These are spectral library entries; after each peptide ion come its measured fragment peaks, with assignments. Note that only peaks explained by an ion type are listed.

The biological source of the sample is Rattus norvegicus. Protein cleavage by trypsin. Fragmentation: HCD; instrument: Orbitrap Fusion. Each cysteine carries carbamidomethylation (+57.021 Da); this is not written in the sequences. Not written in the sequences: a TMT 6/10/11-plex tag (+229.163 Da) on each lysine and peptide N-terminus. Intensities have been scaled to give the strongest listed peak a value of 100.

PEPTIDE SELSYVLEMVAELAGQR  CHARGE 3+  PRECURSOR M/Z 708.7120
136.076   45% <Imm-Y>
175.119   26% <y1>
230.170   100% <cleaved tag>
360.199   21% <y3>
544.321   31% <y5>
559.329   21% <b3>
628.352   27% <b4-H2O>
646.361   69% <b4>
673.362   53% <y6>
744.400   49% <y7>
781.432   28% <a5>
809.425   94% <b5>
908.493   91% <b6>
974.507   38% <y9>
1150.621   22% <b8>
Reliability: very high, 99%

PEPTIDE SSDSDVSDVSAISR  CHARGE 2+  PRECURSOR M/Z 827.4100
158.092   15% <y1-NH3>
175.119   43% <y1>
187.108   10% <internal VS>
203.066   9% <internal SD>
230.170   66% <cleaved tag>
245.124   24% <y2-NH3>
262.151   14% <y2>
284.124   12% <internal SDV-H2O>
289.207   9% <a1>
302.134   14% <internal SDV>
317.203   16% <b1>
358.209   8% <y3-NH3>
376.240   8% <a2>
404.235   10% <b2>
446.273   8% <y4>
519.262   41% <b3>
533.305   11% <y5>
606.295   9% <b4>
614.363   11% <y6-H2O>
632.373   70% <y6>
721.321   100% <b5>
818.405   8% <parent-H2O++>
820.389   18% <b6>
834.432   10% <y8>
907.422   8% <b7>
933.500   38% <y9>
1004.440   9% <b8-H2O>
1022.448   68% <b8>
1135.559   26% <y11>
Reliability: very high, 99%